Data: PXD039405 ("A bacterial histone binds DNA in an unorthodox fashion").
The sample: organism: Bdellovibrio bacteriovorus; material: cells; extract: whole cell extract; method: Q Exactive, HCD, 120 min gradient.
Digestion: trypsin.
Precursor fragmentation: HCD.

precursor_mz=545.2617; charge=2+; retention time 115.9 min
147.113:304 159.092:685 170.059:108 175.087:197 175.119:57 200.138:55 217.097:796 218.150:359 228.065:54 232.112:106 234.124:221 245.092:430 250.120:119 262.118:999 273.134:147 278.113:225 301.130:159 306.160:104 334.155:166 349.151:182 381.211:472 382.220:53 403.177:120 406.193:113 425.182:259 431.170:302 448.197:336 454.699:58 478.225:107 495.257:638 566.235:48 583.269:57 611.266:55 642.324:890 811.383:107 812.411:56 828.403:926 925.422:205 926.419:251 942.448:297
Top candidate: FNWFNYAK
ID confidence: high, 99%
Modifications: none
Molecular formula: C55H68N12O12
Monoisotopic mass: 1088.5080 Da
Precursor error: +0.8 ppm
Backbone bonds with an ion: 7 of 7
Residues the ladder does not order: none
Interpreted peaks: [(147.113, "y1"), (218.150, "y2"), (381.211, "y3"), (495.257, "y4"), (642.324, "y5"), (828.403, "y6"), (942.448, "y7"), (262.118, "b2"), (448.197, "b3"), (200.138, "y2-18"), (478.225, "y4-17"), (811.383, "y6-17"), (406.193, "y6-17(2+)"), (925.422, "y7-17"), (245.092, "b2-17"), (431.170, "b3-17"), (234.124, "a2"), (250.120, "NY-28 internal"), (273.134, "NW-28 internal"), (278.113, "NY internal"), (301.130, "NW internal"), (306.160, "WF-28 internal"), (334.155, "WF internal"), (349.151, "NYA internal"), (425.182, "FNY internal"), (159.092, "W immonium")]